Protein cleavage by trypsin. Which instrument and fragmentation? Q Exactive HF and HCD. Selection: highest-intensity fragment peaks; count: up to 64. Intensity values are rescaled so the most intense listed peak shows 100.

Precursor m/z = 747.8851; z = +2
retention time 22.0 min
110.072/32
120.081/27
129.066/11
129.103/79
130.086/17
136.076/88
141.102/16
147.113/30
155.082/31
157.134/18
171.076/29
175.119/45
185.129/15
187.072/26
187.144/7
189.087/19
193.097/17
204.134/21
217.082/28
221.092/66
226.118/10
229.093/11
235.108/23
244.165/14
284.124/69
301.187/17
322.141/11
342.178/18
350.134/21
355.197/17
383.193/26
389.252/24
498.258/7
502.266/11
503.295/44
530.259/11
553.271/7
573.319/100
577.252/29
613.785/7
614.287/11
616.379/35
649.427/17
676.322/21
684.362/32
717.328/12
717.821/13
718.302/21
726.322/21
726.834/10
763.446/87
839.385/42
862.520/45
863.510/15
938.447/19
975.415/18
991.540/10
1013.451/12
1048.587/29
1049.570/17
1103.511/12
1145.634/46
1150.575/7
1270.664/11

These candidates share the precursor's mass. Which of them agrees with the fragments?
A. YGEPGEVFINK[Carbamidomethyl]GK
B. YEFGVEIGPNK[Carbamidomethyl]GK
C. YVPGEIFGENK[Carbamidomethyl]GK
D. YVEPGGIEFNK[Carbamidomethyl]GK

Option A.

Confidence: fairly confident
Assigned peaks:
573.319  y10++
136.076  immonium Y
763.446  y6
129.103  y1-H2O
284.124  int. GEP
221.092  b2
1145.634  y10
862.520  y7
503.295  y4
616.379  y5
155.082  int. PG
147.113  y1
1048.587  y9
120.081  immonium F
187.072  int. GE
383.193  int. PGEV
389.252  y3
350.134  b3
204.134  y2
193.097  a2
130.086  y1-NH3
322.141  a3
530.259  int. PGEVF